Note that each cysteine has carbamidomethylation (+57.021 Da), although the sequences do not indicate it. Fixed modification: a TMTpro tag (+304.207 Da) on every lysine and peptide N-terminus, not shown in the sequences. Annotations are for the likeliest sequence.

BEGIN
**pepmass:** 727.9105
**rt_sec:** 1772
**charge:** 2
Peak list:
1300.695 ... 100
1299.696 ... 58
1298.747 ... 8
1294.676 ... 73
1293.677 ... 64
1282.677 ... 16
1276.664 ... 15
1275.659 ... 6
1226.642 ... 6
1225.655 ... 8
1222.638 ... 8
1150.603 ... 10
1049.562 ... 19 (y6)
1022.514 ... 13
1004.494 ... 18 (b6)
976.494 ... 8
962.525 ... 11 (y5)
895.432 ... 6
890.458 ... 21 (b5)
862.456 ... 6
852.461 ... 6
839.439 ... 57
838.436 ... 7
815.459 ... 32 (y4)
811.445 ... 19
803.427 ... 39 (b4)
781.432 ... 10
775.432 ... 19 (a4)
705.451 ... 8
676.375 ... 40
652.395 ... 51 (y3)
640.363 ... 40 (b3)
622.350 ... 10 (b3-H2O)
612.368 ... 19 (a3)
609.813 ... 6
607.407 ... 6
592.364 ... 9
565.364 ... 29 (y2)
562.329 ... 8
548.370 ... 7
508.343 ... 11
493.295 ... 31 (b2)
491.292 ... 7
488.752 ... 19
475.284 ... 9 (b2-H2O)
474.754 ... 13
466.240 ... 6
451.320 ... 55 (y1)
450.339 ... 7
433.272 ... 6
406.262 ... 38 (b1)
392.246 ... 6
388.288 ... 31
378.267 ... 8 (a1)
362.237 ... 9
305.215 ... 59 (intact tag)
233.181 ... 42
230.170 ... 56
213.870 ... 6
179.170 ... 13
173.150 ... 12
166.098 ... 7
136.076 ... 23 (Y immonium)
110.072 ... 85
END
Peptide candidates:
  TSFYSNK (high)
Modified residues: only the fixed ones | Calculated monoisotopic mass: 1453.8062 Da | Mass error: +0.2 ppm | Explained intensity: 37% | Bond coverage: 6 of 6 | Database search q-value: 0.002 | Protein: Structural maintenance of chromosomes protein 5 (SMC5, Q8IY18) | Species: Homo sapiens | Neutral mass: 1453.806 Da | Residues the ladder does not order: none

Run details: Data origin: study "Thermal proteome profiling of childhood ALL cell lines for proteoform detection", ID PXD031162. Sample organism: Homo sapiens. Sample details: material: cells; health: childhood B cell precursor acute lymphoblastic leukemia; extract: soluble protein after heat treatment; fraction: 56. Digestion of the proteins employed trypsin. Data were collected with HCD fragmentation on Q Exactive HF.